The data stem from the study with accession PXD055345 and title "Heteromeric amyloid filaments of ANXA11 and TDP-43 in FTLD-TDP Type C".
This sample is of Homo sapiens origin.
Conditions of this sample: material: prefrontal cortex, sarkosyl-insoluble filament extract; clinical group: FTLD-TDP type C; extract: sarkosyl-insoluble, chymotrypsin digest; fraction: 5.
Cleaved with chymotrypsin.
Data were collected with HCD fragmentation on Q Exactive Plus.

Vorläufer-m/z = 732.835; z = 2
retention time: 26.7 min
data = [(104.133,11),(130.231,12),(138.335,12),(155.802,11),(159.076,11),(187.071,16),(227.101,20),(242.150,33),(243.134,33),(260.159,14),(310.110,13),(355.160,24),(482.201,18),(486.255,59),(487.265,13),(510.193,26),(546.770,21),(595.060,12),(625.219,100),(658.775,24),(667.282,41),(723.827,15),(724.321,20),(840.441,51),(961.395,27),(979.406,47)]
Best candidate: GEEGHDPKEPEQL
Estimated confidence: firm, 99%
Modified residues: none; Chemical formula: C61H93N17O25; Monoisotopic mass: 1463.6529 Da; Matched intensity: 88%; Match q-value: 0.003; Neutral mass: 1463.655 Da; Cleavage: one end was not made by the enzyme; Order not shown by the fragments: G1-E2, E3-G4, P7-E9, P10-E11
Assignments: y2 (260.16) | y4 (486.26) | y7 (840.44) | y9++ (546.77) | b2 (187.07) | b5 (510.19) | b6 (625.22) | b9 (979.41) | b12++ (667.28) | y2-H2O (242.15) | y2-NH3 (243.13) | b9-H2O (961.40) | b12-NH3++ (658.78) | a2 (159.08) | a5 (482.20) | p-H2O++ (723.83) | p-NH3++ (724.32) | int(EP) (227.10) | int(PEQ) (355.16)